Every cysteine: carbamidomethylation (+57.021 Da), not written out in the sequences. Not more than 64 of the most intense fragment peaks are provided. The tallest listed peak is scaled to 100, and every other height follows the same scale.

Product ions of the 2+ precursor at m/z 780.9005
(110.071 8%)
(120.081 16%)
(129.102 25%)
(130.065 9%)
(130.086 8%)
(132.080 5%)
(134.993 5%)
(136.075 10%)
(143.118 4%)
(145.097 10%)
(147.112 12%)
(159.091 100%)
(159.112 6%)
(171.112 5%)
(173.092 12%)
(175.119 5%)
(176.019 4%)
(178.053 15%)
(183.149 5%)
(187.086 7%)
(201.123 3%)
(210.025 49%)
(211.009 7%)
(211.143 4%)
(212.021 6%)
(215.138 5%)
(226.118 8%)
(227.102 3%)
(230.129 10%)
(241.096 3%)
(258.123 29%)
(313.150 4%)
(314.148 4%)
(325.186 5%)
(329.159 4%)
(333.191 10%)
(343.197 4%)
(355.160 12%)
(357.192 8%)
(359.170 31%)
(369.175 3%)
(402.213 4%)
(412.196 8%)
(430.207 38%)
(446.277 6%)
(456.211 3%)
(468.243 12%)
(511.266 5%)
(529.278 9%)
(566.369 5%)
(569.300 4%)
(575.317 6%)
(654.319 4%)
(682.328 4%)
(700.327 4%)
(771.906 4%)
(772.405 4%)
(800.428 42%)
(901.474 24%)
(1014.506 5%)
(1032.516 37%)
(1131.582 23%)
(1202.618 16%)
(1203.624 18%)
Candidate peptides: {"TAWAVMTPQELWK": "99%"}
Mods: none
Formula: C73H109N17O19S
Calculated monoisotopic mass: 1559.7806 Da
Bond coverage: 10 of 12
Measured neutral mass: 1559.786 Da
Termini: one end was not made by the enzyme
Order not fixed by the main ion series: T1-A2, P8-Q9
Peak annotations: 159.091: W immonium; 800.428: y(6); 430.207: b(4); 1032.516: y(8); 359.170: b(3); 258.123: int(AW); 129.102: y(1)-H2O; 901.474: y(7); 1131.582: y(9); 1203.624: y(10) M+1; 1202.618: y(10); 468.243: int(PQEL); 173.092: b(2); 355.160: int(PQE); 147.112: y(1); 230.129: int(AW-CO); 145.097: a(2); 333.191: y(2); 529.278: b(5); 412.196: b(4)-H2O; 357.192: int(WAV); 226.118: int(PQ); 130.086: y(1)-NH3; 446.277: y(3); 575.317: y(4); 511.266: b(5)-H2O; 1014.506: y(8)-H2O; 171.112: int(AV); 654.319: int(PQELW); 143.118: int(AV-CO); 329.159: int(AWA); 402.213: a(4); 456.211: int(TPQE)

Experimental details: Species in the dataset: Homo sapiens and Mus musculus. Protein cleavage by trypsin. Mass spectrometer: Q Exactive.